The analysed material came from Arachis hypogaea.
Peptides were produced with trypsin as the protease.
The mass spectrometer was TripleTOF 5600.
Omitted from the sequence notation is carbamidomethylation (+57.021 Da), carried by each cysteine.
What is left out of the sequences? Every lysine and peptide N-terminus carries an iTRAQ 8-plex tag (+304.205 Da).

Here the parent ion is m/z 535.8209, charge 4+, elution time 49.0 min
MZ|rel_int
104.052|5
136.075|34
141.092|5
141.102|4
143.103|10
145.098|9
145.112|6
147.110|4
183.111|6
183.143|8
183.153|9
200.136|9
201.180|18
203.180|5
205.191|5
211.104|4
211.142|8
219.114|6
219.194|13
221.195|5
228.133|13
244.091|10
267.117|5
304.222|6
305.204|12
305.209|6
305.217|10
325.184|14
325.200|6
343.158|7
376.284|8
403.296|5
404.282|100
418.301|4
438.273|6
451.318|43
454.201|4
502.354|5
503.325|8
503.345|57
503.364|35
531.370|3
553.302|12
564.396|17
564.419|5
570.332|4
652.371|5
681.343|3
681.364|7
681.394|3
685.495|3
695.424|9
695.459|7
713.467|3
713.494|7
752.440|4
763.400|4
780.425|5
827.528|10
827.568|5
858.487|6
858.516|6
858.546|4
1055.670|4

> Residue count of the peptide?
The peptide is 13 residues long.

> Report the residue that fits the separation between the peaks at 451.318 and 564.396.
Gap: 113.078 | Match: leucine or isoleucine (L/I) | Residue mass: 113.084

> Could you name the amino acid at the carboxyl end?
That is lysine (K).

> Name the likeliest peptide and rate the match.
VVPINLDQVYMLK (0.99)

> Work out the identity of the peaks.
  451.318 y1+
  564.396 y2+
  858.516 y4+
  404.282 b1+
  503.345 b2+
  713.494 b4+
  827.528 b5+
  376.284 a1+
  685.495 a4+
  211.142 internal PI
  228.133 internal IN
  244.091 internal DQ
  438.273 internal PINL
  553.302 internal PINLD
  104.052 imm M
  136.075 imm Y